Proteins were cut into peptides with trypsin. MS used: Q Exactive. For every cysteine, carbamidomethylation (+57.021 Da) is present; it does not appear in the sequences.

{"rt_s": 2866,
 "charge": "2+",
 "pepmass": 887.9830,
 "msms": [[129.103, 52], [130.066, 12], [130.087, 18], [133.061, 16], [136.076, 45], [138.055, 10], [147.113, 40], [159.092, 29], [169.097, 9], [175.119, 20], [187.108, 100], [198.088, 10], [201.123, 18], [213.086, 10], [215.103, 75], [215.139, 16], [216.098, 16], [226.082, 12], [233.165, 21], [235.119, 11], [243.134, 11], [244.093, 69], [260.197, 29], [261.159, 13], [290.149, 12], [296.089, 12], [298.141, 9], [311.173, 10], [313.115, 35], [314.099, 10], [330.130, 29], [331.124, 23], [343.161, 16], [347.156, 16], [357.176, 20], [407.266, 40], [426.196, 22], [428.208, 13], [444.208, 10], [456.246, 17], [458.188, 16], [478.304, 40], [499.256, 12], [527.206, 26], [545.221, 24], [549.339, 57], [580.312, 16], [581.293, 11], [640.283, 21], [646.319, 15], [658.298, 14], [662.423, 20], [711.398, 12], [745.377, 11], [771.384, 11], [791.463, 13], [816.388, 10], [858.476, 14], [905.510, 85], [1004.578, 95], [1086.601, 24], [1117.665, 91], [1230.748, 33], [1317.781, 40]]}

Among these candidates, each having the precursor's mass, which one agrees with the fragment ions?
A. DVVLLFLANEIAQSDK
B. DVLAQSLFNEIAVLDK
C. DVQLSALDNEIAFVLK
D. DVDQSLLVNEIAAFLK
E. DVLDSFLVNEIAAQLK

Option D, DVDQSLLVNEIAAFLK.

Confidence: 99%
Peak identities: y1 147.113, y2 260.197, y3 407.266, y4 478.304, y5 549.339, y6 662.423, y7 791.463, y8 905.510, y9 1004.578, y10 1117.665, y11 1230.748, y12 1317.781, b2 215.103, b3 330.130, b4 458.188, b5 545.221, b6 658.298, b7 771.384, y1-H2O 129.103, y1-NH3 130.087, b5-H2O 527.206, a2 187.108, internal QS-H2O 198.088, internal SL 201.123, internal EI-CO 215.139, internal QS 216.098, internal FL-CO 233.165, internal EI 243.134, internal DQ 244.093, internal FL 261.159, internal AAF 290.149, internal DQS-H2O 313.115, internal DQS 331.124, internal VDQ 343.161, internal NEI 357.176, internal DQSL 444.208, internal LVNE 456.246